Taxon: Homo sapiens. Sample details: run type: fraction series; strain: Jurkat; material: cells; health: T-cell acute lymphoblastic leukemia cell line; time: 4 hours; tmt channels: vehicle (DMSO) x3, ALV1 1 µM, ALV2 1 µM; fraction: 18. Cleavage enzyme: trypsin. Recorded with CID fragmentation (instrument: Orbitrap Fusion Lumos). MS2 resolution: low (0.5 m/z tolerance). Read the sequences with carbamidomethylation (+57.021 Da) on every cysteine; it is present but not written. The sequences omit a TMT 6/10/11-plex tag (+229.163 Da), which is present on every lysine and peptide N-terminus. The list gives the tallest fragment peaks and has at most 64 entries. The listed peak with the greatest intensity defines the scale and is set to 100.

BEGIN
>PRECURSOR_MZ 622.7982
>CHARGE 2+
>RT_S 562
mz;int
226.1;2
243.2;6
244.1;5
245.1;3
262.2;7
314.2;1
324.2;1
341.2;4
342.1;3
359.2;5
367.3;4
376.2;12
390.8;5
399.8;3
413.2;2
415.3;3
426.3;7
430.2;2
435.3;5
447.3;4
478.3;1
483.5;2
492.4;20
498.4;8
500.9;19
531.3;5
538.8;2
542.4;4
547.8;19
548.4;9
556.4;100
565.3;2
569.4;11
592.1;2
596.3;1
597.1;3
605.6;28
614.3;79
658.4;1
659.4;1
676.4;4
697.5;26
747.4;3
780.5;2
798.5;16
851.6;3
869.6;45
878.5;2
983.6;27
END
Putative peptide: HMAQTANQD
Estimated confidence: 99%
Chemical formula: C47[13C]4H82N15[15N]O18S | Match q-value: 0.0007 | From protein: H(+)/Cl(-) exchange transporter 3 (CLCN3, P51790) | Location: 803-811 | Measured neutral mass: 1243.582 Da | Specificity: one end was not made by the enzyme | Order not fixed by the main ion series: none
Peak identities: b8^2 = 556.4, b6 = 869.6, b7 = 983.6, b4 = 697.5, b7^2 = 492.4, b5 = 798.5, y3 = 376.2, b3 = 569.4, y5 = 548.4, b2 = 498.4, y2 = 262.2, y5-17 = 531.3, y3-17 = 359.2, b1 = 367.3, y4 = 447.3, y6 = 676.4, b6-18 = 851.6, y7 = 747.4, y8 = 878.5, b5-18 = 780.5, y6-18 = 658.4